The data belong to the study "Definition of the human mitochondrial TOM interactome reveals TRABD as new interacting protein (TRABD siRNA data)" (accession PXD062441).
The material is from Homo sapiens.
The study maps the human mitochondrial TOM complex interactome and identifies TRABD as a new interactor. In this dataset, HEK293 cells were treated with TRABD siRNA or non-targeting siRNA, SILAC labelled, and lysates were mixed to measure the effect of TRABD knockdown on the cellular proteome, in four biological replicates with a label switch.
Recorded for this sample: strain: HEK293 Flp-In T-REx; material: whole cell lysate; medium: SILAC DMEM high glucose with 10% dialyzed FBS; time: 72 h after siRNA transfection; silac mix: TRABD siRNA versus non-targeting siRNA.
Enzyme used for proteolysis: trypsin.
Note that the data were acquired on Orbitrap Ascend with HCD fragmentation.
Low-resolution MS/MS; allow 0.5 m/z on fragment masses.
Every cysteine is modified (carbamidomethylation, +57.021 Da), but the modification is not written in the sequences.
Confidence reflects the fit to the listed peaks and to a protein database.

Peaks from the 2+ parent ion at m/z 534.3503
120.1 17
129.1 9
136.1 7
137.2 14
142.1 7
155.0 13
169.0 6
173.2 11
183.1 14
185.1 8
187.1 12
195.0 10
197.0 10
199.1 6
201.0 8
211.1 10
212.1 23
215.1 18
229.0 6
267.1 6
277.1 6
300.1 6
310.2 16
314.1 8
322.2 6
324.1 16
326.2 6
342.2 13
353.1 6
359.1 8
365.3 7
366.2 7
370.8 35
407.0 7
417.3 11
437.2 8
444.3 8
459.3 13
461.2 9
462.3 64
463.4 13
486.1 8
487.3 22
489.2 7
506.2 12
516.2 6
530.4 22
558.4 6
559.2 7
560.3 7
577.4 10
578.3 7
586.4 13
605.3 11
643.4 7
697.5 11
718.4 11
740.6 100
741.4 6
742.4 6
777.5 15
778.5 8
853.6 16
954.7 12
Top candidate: LTIPILYVK(+8.01) 99%
Mods: a heavy SILAC label on K9
Formula: C47[13C]6H90N8[15N]2O12
Monoisotopic mass: 1066.6882 Da
Share of listed intensity explained: 34%
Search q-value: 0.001
Protein match: Glycogen synthase kinase-3 alpha (GSK3A, P49840)
Taxon: Homo sapiens
Measured neutral mass: 1066.686 Da
Assigned peaks: 136.1 [Y immonium], 137.2 [y1-H2O], 187.1 [a2], 215.1 [b2], 310.2 [b3-H2O], 322.2 [y5^2], 370.8 [y6^2], 417.3 [y3], 530.4 [y4], 643.4 [y5], 740.6 [y6], 741.4 [y6 M+1], 853.6 [y7], 954.7 [y8]